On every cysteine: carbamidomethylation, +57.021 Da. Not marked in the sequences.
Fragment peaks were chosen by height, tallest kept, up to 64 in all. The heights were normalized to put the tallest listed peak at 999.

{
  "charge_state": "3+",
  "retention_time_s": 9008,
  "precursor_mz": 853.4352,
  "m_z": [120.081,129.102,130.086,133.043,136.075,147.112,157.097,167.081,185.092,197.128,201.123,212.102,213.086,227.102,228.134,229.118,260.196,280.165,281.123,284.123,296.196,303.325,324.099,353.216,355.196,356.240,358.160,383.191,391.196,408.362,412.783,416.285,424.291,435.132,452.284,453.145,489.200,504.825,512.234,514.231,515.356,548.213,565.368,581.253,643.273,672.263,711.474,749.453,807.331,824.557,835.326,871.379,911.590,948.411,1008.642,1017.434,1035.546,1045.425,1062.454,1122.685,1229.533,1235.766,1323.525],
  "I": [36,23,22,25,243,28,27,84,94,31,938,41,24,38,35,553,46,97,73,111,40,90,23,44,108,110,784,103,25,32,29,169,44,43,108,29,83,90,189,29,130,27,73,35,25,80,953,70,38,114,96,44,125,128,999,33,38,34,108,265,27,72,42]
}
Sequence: DIEM(ox)PEGVECFLNPSIPVVGVIK (80%) / DIEMP(ox)EGVECFLNPSIPVVGVIK (15%)
The fragments leave the site open.
Protein match: Large ribosomal subunit protein bL25 (rplY, B9LA47)
Fragment matches (top candidate): {"immonium F": 120.081, "y1-H2O": 129.102, "y1-NH3": 130.086, "immonium C(cam)": 133.043, "y1": 147.112, "int. GV": 157.097, "int. PS-H2O": 167.081, "int. PS": 185.092, "int. PV": 197.128, "a2": 201.123, "int. NP": 212.102, "int. PE": 227.102, "int. LN": 228.134, "b2": 229.118, "y2": 260.196, "int. PEG": 284.123, "int. PVV": 296.196, "int. PVVG": 353.216, "y7(2+)": 356.240, "b3": 358.160, "int. PEGV": 383.191, "y8(2+)": 412.783, "y4": 416.285, "int. PVVGV": 452.284, "y10(2+)": 504.825, "int. PEGVE": 512.234, "y5": 515.356, "int. PVVGVI": 565.368, "int. PEGVEC": 672.263, "y7": 711.474, "y8": 824.557, "y9": 911.590, "y10": 1008.642, "y11": 1122.685, "y12": 1235.766, "b11": 1323.525}

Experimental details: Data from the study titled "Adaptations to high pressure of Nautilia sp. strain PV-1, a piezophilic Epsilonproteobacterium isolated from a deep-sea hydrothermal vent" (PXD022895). Sampled organism(s): Nautilia sp. PV-1. Recorded for this sample: strain: PV-1; material: cells; genome: NZ_CP026530. For digestion, trypsin was used. Spectra from Q Exactive HF.